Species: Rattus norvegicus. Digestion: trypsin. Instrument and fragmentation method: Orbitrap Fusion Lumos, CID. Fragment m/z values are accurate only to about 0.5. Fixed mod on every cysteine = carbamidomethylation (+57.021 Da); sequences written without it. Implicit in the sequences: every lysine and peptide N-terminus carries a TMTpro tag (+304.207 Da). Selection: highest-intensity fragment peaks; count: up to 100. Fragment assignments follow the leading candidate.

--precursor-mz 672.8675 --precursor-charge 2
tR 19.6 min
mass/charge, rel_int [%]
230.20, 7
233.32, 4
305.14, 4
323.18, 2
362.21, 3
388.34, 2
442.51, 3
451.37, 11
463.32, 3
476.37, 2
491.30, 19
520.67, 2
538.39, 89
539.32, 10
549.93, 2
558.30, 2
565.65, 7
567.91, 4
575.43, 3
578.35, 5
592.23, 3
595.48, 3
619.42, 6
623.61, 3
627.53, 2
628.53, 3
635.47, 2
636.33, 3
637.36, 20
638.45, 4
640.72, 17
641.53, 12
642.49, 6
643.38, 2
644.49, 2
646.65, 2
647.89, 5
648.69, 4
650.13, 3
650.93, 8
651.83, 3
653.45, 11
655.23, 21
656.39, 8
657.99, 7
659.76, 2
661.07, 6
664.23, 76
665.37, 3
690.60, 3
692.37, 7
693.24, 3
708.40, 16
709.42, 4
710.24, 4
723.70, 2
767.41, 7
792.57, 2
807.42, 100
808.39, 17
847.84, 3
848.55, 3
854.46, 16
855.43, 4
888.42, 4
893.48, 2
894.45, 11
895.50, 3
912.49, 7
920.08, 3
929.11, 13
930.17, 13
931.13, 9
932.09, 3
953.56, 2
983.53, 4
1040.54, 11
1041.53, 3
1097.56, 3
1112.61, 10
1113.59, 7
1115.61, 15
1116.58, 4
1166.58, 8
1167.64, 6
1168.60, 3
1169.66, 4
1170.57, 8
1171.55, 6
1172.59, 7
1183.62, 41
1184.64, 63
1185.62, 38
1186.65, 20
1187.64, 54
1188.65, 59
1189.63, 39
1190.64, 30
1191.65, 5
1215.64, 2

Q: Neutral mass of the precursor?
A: From (m/z − 1.00728) × 2 we get 1343.720 Da.

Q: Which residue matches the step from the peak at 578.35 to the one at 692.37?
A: Difference 114.02, in line with asparagine (N) (residue mass 114.04).

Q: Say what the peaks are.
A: 807.42 (b5), 538.39 (y2), 664.23 (prec-H2O++), 491.30 (b2), 808.39 (b5 iso1), 854.46 (y5), 451.37 (y1), 653.45 (y3), 894.45 (b6), 539.32 (y2 iso1), 692.37 (b4), 767.41 (y4), 578.35 (b3), 855.43 (y5 iso1), 983.53 (y6), 895.50 (b6 iso1), 362.21 (b1), 463.32 (a2), 693.24 (b4 iso1), 635.47 (y3-H2O)

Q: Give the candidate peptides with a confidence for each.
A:
- GESNDSK - 99%

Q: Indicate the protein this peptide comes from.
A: Tyrosine-protein phosphatase non-receptor type 11 (Ptpn11, P41499), residues 158 to 164.

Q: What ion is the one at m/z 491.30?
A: It is b2 at m/z 491.30: the first 2 residues (GE), charge 1+.

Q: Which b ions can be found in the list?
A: b1, b2, b3, b4, b5 and b6.